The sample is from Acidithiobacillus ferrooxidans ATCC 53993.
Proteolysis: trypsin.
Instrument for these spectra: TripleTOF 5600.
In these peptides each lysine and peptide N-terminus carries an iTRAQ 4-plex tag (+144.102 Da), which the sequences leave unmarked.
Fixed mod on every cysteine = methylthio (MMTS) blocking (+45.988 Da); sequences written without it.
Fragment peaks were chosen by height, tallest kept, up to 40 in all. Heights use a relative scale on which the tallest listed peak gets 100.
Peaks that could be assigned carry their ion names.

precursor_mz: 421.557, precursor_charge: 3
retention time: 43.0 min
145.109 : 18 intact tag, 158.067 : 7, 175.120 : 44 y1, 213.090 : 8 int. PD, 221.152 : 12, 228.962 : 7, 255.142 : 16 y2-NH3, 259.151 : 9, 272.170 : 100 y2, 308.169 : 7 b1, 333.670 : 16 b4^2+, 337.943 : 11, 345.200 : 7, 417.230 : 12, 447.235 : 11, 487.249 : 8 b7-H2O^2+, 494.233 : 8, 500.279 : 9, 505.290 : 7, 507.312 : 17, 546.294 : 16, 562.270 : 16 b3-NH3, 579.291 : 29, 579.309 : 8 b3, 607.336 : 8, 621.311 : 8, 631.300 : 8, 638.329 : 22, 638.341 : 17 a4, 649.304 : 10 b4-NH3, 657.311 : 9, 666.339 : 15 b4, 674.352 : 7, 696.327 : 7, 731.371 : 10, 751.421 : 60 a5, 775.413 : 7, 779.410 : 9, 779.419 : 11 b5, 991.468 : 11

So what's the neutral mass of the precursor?
The value is 1261.649 Da, the product of (m/z − 1.00728) and 3.

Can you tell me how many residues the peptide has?
Length: 9 residues.

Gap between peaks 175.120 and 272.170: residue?
The observed gap, 97.050, agrees with the residue mass of proline (P), 97.053.

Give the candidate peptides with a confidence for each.
  YRDSIPDPR (prob. 99%)

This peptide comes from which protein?
Glutamine--fructose-6-phosphate aminotransferase [isomerizing] (glmS, B7JB81), residues 334 to 342.

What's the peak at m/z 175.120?
The m/z 175.120 peak is y1, meaning the last residue (R), charge 1+.